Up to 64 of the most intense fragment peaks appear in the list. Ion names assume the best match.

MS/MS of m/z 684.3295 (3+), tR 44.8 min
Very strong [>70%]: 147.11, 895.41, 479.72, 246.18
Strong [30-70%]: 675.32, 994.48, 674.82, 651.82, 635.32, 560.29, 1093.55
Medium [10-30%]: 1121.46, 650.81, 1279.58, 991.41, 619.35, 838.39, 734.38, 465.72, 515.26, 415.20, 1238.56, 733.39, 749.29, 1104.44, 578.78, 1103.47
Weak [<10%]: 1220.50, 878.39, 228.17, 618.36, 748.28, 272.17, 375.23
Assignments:
272.17 → y2
560.29 → y4
675.32 → y5
838.39 → y6
895.41 → y7
994.48 → y8
1093.55 → y9
1279.58 → y11
635.32 → b5
415.20 → b7(2+)
479.72 → b8(2+)
578.78 → b10(2+)
878.39 → y7-NH3
Matches:
#1 RVEYSHGEVVGYDC(+57.02)KPR - 0.99
Modified residues: carbamidomethylation on C14
Monoisotopic mass: 2049.9691 Da
Cleavages seen: 10 of 16
Measured neutral mass: 2049.967 Da
Order not fixed by the main ion series: R1-S5, C14-K15, P16-R17

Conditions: The peptides come from proteins digested with trypsin. Spectra from Q Exactive Plus.